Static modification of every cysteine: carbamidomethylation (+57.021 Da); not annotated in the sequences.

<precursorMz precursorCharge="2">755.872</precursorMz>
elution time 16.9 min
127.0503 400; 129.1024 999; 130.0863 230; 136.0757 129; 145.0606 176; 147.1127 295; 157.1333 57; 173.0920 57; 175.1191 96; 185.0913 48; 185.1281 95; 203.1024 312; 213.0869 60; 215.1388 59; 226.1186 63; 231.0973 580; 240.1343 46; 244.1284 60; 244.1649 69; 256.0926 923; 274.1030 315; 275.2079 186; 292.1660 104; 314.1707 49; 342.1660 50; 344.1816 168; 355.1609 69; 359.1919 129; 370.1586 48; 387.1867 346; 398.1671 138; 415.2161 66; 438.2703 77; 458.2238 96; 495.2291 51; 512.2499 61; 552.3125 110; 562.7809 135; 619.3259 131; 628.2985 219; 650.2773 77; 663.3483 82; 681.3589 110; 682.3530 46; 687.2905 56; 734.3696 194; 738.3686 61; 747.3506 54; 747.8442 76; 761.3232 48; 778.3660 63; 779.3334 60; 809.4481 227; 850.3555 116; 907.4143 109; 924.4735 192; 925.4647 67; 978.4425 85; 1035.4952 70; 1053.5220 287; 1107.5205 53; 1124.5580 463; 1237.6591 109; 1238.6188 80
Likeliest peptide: [Carbamyl]-TELAEDKENYKK
Confidence in the match: confident
Modifications: carbamylation on the N-terminus
Calculated monoisotopic mass: 1509.7311 Da
Matched intensity: 61%
Bond coverage: 11 of 11
Protein: Heat shock protein HSP 90-alpha (HSP90AA1, P07900)
Location: 425-436
Species: Homo sapiens
Order taken from the database: none
Matched peaks:
129.1024 y1-H2O
130.0863 y1-NH3
136.0757 Y immonium
145.0606 b1
147.1127 y1
157.1333 LA-CO internal
185.1281 LA internal
244.1284 DK internal
256.0926 b2-H2O
274.1030 b2
275.2079 y2
292.1660 YK internal
314.1707 ELA internal
359.1919 a3
387.1867 b3
438.2703 y3
458.2238 b4
552.3125 y4
562.7809 y9++
619.3259 y10++
663.3483 y5-H2O
681.3589 y5
747.3506 precursor-NH3++
809.4481 y6
924.4735 y7
1053.5220 y8
1107.5205 y9-NH3
1124.5580 y9

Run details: The sample was prepared from Homo sapiens. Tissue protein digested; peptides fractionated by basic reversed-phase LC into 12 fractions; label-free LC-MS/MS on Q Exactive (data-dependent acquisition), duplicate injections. Sample details: material: lung tissue; clinical group: lung squamous cell carcinoma tumor; method: label-free LC-MS/MS, Q Exactive, basic reversed-phase fractionation; fraction: bRPLC fraction 09. Precursor fragmentation: HCD.